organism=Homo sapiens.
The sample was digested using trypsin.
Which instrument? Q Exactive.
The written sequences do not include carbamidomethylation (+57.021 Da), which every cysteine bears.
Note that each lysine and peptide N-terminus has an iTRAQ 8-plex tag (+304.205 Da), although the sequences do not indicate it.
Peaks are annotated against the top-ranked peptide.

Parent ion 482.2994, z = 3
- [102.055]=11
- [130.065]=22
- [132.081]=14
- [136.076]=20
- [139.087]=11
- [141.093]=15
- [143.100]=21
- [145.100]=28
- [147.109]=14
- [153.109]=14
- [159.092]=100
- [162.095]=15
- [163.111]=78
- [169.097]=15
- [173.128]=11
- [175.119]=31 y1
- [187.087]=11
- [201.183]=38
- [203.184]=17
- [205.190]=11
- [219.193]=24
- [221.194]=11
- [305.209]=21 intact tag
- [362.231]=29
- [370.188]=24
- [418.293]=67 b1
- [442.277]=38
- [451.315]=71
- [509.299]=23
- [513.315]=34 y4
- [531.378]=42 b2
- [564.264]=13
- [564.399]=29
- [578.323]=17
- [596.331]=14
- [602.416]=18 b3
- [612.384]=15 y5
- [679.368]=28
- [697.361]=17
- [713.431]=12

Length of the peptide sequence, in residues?
Its length is 11 residues.

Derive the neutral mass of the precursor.
With 1.00728 as the proton mass, (m/z − 1.00728) × 3 = 1443.876 Da.

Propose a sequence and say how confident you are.
1. ILASGSVQLPR - 0.85

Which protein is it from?
Protein sidekick-2 (SDK2, Q58EX2), residues 441 to 451.

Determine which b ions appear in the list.
b1, b2 and b3.

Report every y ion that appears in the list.
y1, y4 and y5.

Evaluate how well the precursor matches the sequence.
We calculate m/z 482.2978, so the error is +3.3 ppm.